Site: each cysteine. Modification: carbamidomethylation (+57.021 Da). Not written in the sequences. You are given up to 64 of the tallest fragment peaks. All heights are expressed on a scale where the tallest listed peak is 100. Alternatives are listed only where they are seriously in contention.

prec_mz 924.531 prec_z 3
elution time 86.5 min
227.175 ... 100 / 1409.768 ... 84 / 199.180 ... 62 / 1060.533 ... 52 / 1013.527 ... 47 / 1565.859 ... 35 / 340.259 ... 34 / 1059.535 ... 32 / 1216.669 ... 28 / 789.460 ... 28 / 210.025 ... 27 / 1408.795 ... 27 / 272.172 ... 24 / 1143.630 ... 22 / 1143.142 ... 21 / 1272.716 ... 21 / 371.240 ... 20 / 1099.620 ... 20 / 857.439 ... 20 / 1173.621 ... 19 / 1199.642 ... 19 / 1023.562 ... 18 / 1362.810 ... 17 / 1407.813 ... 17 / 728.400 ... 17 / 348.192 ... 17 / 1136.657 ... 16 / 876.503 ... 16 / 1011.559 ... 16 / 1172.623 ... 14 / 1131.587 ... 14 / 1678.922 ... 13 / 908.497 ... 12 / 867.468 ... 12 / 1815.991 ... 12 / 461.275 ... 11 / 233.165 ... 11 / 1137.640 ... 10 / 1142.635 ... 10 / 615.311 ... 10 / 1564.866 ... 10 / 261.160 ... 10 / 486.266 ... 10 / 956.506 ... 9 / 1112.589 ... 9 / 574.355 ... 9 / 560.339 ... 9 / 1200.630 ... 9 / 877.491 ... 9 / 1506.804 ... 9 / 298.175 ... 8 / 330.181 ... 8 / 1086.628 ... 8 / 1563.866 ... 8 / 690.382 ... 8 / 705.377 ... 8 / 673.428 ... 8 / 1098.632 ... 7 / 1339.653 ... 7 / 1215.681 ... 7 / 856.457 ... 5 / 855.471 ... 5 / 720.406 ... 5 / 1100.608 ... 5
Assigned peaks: 199.18 (a2), 227.18 (b2), 233.17 (internal-LF-CO), 261.16 (internal-LF), 272.17 (y2), 298.18 (internal-PLS), 330.18 (internal-LFS-H2O), 340.26 (b3), 348.19 (internal-LFS), 371.24 (y3), 461.28 (internal-LLFS), 486.27 (y4), 574.36 (b5), 615.31 (y5), 705.38 (y13²⁺), 728.40 (y6), 857.44 (y7), 908.50 (y17²⁺), 956.51 (y8), 1013.53 (y9), 1099.62 (y21²⁺), 1112.59 (y10), 1143.14 (y22²⁺), 1199.64 (y11), 1216.67 (y23²⁺), 1362.81 (b13), 1409.77 (y13), 1565.86 (y15), 1678.92 (y16), 1815.99 (y17)
Call: LLLFSPSVVHLGVPLSVGVQ[+0.9840]LQ[+0.9840]DVPR
Posterior probability: 98%
Mods: deamidation on Q20 and deamidation on Q22 | Formula: C129H211N31O36 | Calculated monoisotopic mass: 2770.5633 Da | Matched intensity: 59% | Backbone bonds with an ion: 18 of 25 | Measured neutral mass: 2770.571 Da | Residues whose order the peaks leave open: P6-V9, G12-V13, P14-L15, P25-R26

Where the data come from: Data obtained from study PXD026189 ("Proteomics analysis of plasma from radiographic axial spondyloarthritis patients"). The sample was taken from Homo sapiens. Sample conditions: material: depleted plasma; treatment: adalimumab; clinical group: axial spondyloarthritis, responder. enzyme=trypsin. Spectra from Q Exactive HF.